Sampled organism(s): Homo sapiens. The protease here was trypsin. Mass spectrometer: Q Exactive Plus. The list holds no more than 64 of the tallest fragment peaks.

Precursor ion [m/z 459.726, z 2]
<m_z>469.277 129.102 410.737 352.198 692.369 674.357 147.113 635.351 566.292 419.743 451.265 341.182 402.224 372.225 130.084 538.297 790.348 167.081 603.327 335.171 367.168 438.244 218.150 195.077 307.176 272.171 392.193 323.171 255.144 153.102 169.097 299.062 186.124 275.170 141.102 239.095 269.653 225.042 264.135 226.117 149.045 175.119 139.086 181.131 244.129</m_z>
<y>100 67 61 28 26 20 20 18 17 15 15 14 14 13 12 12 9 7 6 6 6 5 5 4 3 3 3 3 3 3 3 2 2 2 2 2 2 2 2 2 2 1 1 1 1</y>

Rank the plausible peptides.
KGPS[Phospho]PPGAK
Assignment confidence: secure, 99%
Not ruled out: nothing close

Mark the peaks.
129.102 (y1-H2O), 130.084 (y1-NH3), 147.113 (y1), 169.097 (b2-NH3), 186.124 (b2), 218.150 (y2), 226.117 (int. PGA), 269.653 (y6-H3PO4²⁺), 275.170 (y3), 323.171 (int. PPGA), 352.198 (b4-H3PO4), 367.168 (y7²⁺), 372.225 (y4), 410.737 (p-H3PO4²⁺), 469.277 (y5), 538.297 (y6-H3PO4), 603.327 (b7-H3PO4), 635.351 (y7-H3PO4), 674.357 (b8-H3PO4), 692.369 (y8-H3PO4), 790.348 (y8)

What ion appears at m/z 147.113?
m/z 147.113 is identified as y1, representing the last residue (K), charge 1+.

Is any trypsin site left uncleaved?
The missed-cleavage count is 1, with no cut after K1.